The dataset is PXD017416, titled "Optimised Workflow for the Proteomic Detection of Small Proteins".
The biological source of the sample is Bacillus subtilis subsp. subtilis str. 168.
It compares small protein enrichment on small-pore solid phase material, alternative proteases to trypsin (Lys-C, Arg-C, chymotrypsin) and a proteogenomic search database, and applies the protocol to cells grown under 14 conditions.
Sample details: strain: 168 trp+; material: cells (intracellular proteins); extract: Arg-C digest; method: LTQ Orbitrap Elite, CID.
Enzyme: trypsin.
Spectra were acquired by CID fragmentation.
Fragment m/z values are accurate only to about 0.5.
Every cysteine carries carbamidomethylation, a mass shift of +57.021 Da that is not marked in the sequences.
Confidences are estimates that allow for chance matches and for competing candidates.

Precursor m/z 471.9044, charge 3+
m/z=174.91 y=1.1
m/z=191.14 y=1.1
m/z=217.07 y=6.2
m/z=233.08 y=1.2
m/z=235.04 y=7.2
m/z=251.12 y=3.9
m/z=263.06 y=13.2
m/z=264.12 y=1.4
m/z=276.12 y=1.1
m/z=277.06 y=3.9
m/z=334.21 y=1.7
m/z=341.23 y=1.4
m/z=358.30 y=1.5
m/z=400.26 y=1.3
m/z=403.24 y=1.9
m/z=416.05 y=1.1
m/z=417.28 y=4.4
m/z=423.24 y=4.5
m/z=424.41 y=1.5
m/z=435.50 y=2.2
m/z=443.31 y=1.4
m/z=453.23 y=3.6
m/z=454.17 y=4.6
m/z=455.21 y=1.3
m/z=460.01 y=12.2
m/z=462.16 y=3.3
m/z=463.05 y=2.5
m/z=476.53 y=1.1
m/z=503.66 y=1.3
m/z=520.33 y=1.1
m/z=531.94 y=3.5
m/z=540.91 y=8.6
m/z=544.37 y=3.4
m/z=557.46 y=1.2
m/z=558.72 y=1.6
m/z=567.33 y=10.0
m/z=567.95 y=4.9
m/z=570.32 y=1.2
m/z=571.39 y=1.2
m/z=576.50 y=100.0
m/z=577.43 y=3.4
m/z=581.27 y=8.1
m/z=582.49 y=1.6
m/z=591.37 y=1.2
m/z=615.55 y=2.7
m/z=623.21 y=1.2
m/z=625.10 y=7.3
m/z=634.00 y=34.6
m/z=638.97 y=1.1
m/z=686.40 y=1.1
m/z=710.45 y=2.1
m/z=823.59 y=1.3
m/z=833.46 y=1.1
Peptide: FDAEKLEGTFTR
Conf.: confident, 99%
Modifications: none | Chemical formula: C63H96N16O21 | Monoisotopic mass: 1412.6936 Da | Matched intensity: 67% | Backbone bonds with an ion: 6 of 11 | Protein: Small ribosomal subunit protein uS4 (rpsD, P21466) | Position in protein: 167-178 | Organism: Bacillus subtilis | Measured neutral mass: 1412.691 Da | Specificity: one end was not made by the enzyme | Order not fixed by the main ion series: E4-L6, G8-T9, F10-R12
Explained peaks: 423.24 y(3), 581.27 y(5), 710.45 y(6), 540.91 y(9)^2, 576.50 y(10)^2, 634.00 y(11)^2, 263.06 b(2), 417.28 b(7)^2, 531.94 y(9)-H2O^2, 567.33 y(10)-H2O^2, 235.04 a(2), 424.41 y(3) iso1